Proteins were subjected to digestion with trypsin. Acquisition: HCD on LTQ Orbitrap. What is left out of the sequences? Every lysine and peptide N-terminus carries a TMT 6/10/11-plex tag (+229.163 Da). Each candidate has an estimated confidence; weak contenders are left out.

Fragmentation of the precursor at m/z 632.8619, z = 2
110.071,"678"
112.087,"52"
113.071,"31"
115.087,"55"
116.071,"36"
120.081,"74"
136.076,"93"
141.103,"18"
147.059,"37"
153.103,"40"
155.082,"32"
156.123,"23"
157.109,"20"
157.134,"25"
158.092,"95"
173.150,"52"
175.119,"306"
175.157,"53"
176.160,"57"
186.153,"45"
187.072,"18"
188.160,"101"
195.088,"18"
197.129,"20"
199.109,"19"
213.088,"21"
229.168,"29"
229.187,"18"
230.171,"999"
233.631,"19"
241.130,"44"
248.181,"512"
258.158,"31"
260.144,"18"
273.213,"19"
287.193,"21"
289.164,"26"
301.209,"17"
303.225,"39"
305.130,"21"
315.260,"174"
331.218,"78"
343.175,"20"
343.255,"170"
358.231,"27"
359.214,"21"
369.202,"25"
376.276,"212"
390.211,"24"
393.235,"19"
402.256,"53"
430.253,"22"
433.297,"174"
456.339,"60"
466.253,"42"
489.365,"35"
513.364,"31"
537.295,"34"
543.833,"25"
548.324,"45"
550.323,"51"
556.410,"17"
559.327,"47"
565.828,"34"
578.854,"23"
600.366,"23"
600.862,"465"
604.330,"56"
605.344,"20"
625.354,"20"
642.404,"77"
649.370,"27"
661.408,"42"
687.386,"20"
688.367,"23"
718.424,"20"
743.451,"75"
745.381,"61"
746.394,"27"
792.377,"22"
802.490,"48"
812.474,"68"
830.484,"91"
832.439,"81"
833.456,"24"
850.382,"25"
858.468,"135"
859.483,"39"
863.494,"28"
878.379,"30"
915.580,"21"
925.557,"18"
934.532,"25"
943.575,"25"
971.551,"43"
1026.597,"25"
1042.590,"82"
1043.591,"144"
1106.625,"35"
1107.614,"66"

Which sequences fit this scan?
ILGETSLM[+15.9949]R
Estimated probability: 99%

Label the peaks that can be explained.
{"immonium R-NH3": 112.087, "y1-H2O": 157.109, "y1-NH3": 158.092, "y1": 175.119, "tag ion": 230.171, "y2-CH4SO": 258.158, "y2-NH3": 305.130, "a1": 315.260, "b1": 343.255, "b2": 456.339, "b3": 513.364, "precursor-CH4SO++": 600.862, "b4": 642.404, "y6-CH4SO": 688.367, "b5": 743.451, "y7-CH4SO": 745.381, "a6": 802.490, "b6-H2O": 812.474, "b6": 830.484, "y8-CH4SO": 858.468, "b7-H2O": 925.557, "b7": 943.575}

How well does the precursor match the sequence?
Theoretical m/z = 632.8603, thus error = +2.6 ppm.

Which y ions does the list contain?
y1.

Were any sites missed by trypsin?
None present.